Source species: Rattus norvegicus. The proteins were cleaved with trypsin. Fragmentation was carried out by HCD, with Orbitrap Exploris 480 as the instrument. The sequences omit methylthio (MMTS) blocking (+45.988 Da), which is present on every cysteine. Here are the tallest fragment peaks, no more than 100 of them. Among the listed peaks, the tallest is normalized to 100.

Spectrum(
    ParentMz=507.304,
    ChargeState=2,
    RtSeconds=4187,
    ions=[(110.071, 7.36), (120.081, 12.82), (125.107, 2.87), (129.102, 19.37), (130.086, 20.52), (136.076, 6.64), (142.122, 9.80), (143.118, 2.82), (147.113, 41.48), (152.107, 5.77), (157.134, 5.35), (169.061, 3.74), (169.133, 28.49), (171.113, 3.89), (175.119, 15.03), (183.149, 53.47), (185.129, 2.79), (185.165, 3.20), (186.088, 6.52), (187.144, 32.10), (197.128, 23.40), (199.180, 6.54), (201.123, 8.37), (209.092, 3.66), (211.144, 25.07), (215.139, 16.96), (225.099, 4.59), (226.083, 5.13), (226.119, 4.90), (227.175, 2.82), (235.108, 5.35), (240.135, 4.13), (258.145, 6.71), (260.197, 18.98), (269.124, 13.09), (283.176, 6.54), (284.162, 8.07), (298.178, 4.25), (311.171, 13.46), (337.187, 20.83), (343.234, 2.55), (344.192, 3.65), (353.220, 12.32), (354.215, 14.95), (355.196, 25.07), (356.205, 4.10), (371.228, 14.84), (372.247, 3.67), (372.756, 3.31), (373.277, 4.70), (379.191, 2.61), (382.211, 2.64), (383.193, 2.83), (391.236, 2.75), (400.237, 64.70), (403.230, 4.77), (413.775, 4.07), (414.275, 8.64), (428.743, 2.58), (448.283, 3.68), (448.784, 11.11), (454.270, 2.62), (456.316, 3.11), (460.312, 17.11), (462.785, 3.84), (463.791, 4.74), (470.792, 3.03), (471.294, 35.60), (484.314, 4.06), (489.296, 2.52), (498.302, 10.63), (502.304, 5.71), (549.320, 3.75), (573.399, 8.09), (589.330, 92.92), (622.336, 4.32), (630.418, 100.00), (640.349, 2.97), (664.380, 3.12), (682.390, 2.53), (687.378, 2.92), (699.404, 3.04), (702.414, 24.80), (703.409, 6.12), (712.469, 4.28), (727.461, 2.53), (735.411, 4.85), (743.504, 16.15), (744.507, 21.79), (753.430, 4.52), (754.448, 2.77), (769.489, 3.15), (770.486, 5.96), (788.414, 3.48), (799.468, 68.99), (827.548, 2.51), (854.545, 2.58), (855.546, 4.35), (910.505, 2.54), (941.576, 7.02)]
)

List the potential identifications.
#1 LTPISVLDR 99%

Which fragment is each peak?
175.119: y1
403.230: y3
589.330: y5
702.414: y6
799.468: y7
400.237: y7^2
215.139: b2
391.236: y7-H2O^2
197.128: b2-H2O
187.144: a2
498.302: precursor-H2O^2
298.178: internal-PIS

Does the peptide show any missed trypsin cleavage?
Missed sites: 0.

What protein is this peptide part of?
ATP-dependent RNA helicase SUPV3L1, mitochondrial (Supv3l1, Q5EBA1), residues 348 to 356.

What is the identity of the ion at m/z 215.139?
Peak m/z 215.139 -> b2: the first 2 residues (LT), charge 1+.